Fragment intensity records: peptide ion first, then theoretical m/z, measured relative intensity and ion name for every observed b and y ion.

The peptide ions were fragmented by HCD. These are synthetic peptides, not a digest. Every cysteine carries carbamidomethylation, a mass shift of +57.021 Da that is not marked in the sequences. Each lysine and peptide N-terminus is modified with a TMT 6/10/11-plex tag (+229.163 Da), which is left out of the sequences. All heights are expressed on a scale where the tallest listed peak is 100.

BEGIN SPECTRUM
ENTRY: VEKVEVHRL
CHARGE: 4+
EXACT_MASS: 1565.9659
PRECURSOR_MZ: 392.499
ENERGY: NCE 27
# m/z, intensity, label
213.135, 13, y3(2+)
262.669, 16, y4(2+)
288.203, 5, y2
327.190, 2, y5(2+)
329.239, 10, b1
408.273, 100, b3(2+)
425.262, 41, y3
427.264, 1, b7(3+)
457.807, 49, b4(2+)
522.329, 67, b5(2+)
524.330, 25, y4
555.353, 1, y7(2+)
571.863, 6, b6(2+)
619.875, 2, y8(2+)
653.373, 18, y5
752.441, 1, y6
END SPECTRUM

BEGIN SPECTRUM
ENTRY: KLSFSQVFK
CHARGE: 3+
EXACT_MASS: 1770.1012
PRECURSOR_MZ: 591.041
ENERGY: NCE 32
# m/z, intensity, label
262.176, 2, y2(2+)
294.218, 8, b1(2+)
350.760, 11, b2(2+)
376.276, 24, y1
394.276, 30, b3(2+)
419.255, 1, y5(2+)
467.810, 25, b4(2+)
511.326, 28, b5(2+)
523.344, 71, y2
575.355, 100, b6(2+)
587.428, 4, b1
622.413, 35, y3
624.889, 62, b7(2+)
698.424, 9, b8(2+)
700.512, 2, b2
750.471, 9, y4
787.544, 2, b3
837.503, 14, y5
934.613, 2, b4
984.572, 5, y6
1021.645, 3, b5
1071.604, 4, y7
1149.703, 3, b6
1184.688, 2, y8
1248.772, 2, b7
END SPECTRUM

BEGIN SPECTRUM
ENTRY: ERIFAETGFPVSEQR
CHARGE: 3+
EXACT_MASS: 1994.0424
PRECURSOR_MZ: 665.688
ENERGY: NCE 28
# m/z, intensity, label
303.178, 100, y2
358.190, 67, y6(2+)
488.277, 33, b6(2+)
567.311, 33, b8(2+)
640.845, 100, b9(2+)
715.373, 100, y6
END SPECTRUM

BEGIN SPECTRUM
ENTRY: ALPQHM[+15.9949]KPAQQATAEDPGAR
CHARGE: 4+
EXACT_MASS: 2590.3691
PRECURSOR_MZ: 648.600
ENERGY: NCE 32
# m/z, intensity, label
175.119, 3, y1
301.207, 1, b1
388.734, 11, b5(2+)
400.230, 100, y4
408.696, 1, y8(2+)
414.291, 10, b2
427.590, 12, b7(3+)
459.941, 1, b8(3+)
462.252, 8, b6(2+)
483.620, 4, b9(3+)
515.257, 5, y5
526.306, 12, b10(3+)
568.992, 23, b11(3+)
592.671, 21, b12(3+)
626.354, 8, b13(3+)
639.403, 15, b4
640.881, 15, b7(2+)
650.033, 3, b14(3+)
651.665, 3, y16(3+)
656.318, 2, y13(2+)
693.047, 3, b15(3+)
715.337, 11, y7
724.926, 3, b9(2+)
726.702, 2, y18(3+)
731.389, 29, b16(3+)
776.462, 2, b5
788.955, 5, b10(2+)
816.385, 18, y8
834.947, 6, y14(2+)
852.985, 3, b11(2+)
887.422, 11, y9
908.465, 5, y15(2+)
976.994, 2, y16(2+)
1015.480, 4, y10
1143.539, 1, y11
1311.629, 4, y13
END SPECTRUM

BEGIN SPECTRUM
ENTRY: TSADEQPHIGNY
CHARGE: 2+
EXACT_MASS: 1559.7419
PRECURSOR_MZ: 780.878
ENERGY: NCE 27
# m/z, intensity, label
296.124, 2, y2
331.218, 2, b1
418.250, 1, b2
466.230, 4, y4
489.287, 3, b3
548.267, 100, b8(2+)
603.289, 5, y5
604.314, 21, b4
604.809, 36, b9(2+)
633.320, 16, b10(2+)
690.341, 20, b11(2+)
700.341, 19, y6
733.357, 12, b5
861.415, 47, b6
957.442, 2, y8
958.468, 3, b7
1095.527, 6, b8
END SPECTRUM

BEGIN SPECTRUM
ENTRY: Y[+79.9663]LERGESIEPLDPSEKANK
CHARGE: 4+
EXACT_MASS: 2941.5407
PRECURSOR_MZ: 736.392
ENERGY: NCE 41
# m/z, intensity, label
376.276, 10, y1
436.217, 8, b4(2+)
459.810, 8, y4(2+)
464.728, 2, b5(2+)
473.200, 5, b1
490.319, 10, y2
524.332, 4, y5(2+)
529.250, 8, b6(2+)
561.356, 12, y3
567.848, 5, y6(2+)
572.766, 4, b7(2+)
586.284, 3, b2
616.374, 100, y7(2+)
629.308, 3, b8(2+)
673.888, 4, y8(2+)
693.829, 23, b9(2+)
715.327, 5, b3
730.430, 1, y9(2+)
742.355, 5, b10(2+)
743.414, 1, y16(3+)
778.956, 10, y10(2+)
798.897, 4, b11(2+)
843.477, 2, y11(2+)
856.411, 29, b12(2+)
1134.688, 1, y6
1231.741, 2, y7
1386.650, 3, b9
1711.814, 1, b12
END SPECTRUM

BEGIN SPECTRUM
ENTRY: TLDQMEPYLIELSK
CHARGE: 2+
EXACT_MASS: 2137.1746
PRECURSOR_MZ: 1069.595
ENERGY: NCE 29
# m/z, intensity, label
331.218, 14, b1
376.276, 25, y1
444.302, 15, b2
463.308, 30, y2
559.329, 100, b3
576.392, 31, y3
687.387, 21, b4
705.434, 26, y4
818.428, 21, b5
931.603, 9, y6
947.471, 90, b6
1191.719, 71, y8
1207.587, 8, b8
1320.761, 25, y9
1433.755, 18, b10
1562.797, 14, b11
1579.860, 31, y11
1694.887, 8, y12
END SPECTRUM

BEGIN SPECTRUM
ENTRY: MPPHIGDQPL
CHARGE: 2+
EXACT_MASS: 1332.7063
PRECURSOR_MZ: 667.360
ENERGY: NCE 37
# m/z, intensity, label
132.102, 9, y1
229.155, 73, y2
361.211, 67, b1
403.233, 21, b5(2+)
431.744, 17, b6(2+)
458.263, 27, b2
489.257, 100, b7(2+)
553.287, 42, b8(2+)
555.316, 11, b3
601.813, 6, b9(2+)
692.375, 57, b4
779.405, 2, y7
805.459, 8, b5
973.510, 4, y9
977.508, 12, b7
1105.566, 6, b8
END SPECTRUM

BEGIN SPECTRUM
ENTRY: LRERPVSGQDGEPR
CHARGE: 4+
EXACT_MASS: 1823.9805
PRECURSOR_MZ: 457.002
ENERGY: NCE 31
# m/z, intensity, label
175.119, 24, y1
250.181, 4, b2(2+)
272.172, 100, y2
356.556, 4, b7(3+)
375.563, 6, b8(3+)
392.753, 2, b4(2+)
401.214, 3, y3
418.249, 18, b9(3+)
456.591, 85, b10(3+)
458.236, 33, y4
475.598, 24, b11(3+)
518.613, 61, b12(3+)
550.964, 4, b13(3+)
562.841, 17, b8(2+)
573.263, 20, y5
626.870, 11, b9(2+)
684.383, 7, b10(2+)
712.894, 21, b11(2+)
END SPECTRUM